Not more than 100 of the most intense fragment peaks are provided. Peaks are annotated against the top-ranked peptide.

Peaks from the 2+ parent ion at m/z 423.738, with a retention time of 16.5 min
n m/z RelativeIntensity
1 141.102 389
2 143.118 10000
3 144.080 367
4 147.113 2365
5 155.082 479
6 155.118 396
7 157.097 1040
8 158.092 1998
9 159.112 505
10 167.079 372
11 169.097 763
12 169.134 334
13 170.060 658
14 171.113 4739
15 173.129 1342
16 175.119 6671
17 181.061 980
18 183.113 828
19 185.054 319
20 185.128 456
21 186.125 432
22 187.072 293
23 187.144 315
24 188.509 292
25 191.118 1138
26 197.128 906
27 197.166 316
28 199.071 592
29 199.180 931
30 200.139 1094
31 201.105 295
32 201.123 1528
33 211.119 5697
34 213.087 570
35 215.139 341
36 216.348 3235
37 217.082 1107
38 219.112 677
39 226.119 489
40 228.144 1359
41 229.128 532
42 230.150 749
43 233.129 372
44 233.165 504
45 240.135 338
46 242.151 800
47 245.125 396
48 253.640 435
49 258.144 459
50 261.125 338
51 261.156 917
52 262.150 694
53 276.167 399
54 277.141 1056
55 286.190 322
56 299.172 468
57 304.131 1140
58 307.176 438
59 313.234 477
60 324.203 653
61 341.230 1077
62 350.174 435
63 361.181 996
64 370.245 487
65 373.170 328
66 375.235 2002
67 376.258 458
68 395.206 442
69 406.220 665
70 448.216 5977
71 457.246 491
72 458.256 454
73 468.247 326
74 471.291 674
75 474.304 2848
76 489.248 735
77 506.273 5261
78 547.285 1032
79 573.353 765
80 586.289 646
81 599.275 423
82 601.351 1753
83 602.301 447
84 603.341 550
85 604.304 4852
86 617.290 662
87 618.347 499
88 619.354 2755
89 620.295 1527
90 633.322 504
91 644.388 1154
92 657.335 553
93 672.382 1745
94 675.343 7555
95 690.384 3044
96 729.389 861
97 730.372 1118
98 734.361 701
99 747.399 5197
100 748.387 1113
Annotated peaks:
175.119,y1 +R
262.150,y2 +S
375.235,y3 +I
474.304,y4 +V
603.341,y5 +E
690.384,y6 +S
747.399,y7 +G
157.097,b2 +VG
373.170,b4 +SE
158.092,y1-NH3
245.125,y2-NH3
729.389,y7-H2O
730.372,y7-NH3
226.119,b3-H2O
What it could be:
1. VGSEVISR: firm
Modified residues: none | Intensity explained: 21% | Bond coverage: 7 of 7 | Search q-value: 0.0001

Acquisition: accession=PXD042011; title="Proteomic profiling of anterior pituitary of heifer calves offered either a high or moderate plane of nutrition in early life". The material is from Bos taurus. Experimental condition: material: anterior pituitary; time: 21 weeks of age. Protein cleavage by trypsin. Which instrument and fragmentation? Q Exactive HF and HCD.